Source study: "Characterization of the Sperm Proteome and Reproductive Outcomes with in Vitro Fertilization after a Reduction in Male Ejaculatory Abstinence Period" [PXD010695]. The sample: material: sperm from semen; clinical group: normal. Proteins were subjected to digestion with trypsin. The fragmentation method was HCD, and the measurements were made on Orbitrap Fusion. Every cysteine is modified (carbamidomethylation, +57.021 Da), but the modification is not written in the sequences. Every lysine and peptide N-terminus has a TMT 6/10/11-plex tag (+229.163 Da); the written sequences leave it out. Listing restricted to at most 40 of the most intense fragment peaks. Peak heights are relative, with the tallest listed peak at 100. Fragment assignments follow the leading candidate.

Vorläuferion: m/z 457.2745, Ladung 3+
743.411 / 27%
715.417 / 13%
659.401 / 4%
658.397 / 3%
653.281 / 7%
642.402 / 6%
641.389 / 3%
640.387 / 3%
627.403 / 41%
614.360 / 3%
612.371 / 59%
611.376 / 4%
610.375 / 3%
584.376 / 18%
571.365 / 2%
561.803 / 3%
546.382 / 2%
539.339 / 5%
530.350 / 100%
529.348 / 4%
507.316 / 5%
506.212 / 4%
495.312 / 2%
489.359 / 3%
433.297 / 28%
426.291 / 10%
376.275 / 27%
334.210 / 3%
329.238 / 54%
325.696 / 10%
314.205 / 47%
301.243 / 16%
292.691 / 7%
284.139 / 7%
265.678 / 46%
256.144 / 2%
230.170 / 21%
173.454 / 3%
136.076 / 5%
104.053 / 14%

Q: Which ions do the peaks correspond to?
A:
376.28 → y1 +K
433.30 → y2 +G
530.35 → y3 +P
265.68 → y3(2+)
627.40 → y4 +P
314.21 → y4(2+)
329.24 → b1 +V
426.29 → b2 +P
612.37 → b3 +W
743.41 → b4 +M
610.38 → y4-17
301.24 → a1
584.38 → a3
715.42 → a4
256.14 → internal PW-28
284.14 → internal PW
104.05 → imm. M
230.17 → cleaved tag

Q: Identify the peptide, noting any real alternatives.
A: VPWMPPGK 99%

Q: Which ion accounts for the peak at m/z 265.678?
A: Ion: y3(2+). m/z: 265.678. Corresponds to the last 3 residues (PGK), charge 2+.